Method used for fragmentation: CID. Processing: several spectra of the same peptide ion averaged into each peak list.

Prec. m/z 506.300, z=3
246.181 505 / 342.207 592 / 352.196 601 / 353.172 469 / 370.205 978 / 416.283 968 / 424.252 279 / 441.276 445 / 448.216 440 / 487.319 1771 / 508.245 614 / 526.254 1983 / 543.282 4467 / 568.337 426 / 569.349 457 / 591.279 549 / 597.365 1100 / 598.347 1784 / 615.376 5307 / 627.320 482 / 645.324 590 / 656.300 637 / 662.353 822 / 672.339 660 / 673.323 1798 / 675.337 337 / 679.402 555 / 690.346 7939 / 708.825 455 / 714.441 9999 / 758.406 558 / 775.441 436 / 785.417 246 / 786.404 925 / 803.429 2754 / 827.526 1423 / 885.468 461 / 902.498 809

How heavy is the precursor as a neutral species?
1515.878 Da. Working: subtract the proton mass 1.00728 from the m/z, then multiply by 3.

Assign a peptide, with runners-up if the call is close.
#1 KNVSNFLVQAGIVK 99%

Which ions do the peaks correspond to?
- y2 +VK, 246.181
- y4 +GI, 416.283
- y5 +A, 487.319
- y6 +Q, 615.376
- y7 +V, 714.441
- y8 +L, 827.526
- b3 +KNV, 342.207
- b5 +SN, 543.282
- b6 +F, 690.346
- b7 +L, 803.429
- b8 +V, 902.498
- y6-NH3, 598.347
- b5-NH3, 526.254
- b6-H2O, 672.339
- b6-NH3, 673.323
- b7-H2O, 785.417
- b7-NH3, 786.404
- b8-NH3, 885.468
- a6, 662.353
- a7, 775.441
- int(QAGI), 370.205
- int(VSNF), 448.216

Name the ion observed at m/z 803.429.
Assignment for m/z 803.429: b7, i.e. the first 7 residues (KNVSNFL), charge 1+.

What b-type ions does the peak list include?
b3, b5, b6, b7 and b8.

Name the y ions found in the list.
y2, y4, y5, y6, y7 and y8.

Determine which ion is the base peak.
m/z: 714.441 | Ion: y7 | Description: the last 7 residues (VQAGIVK), charge 1+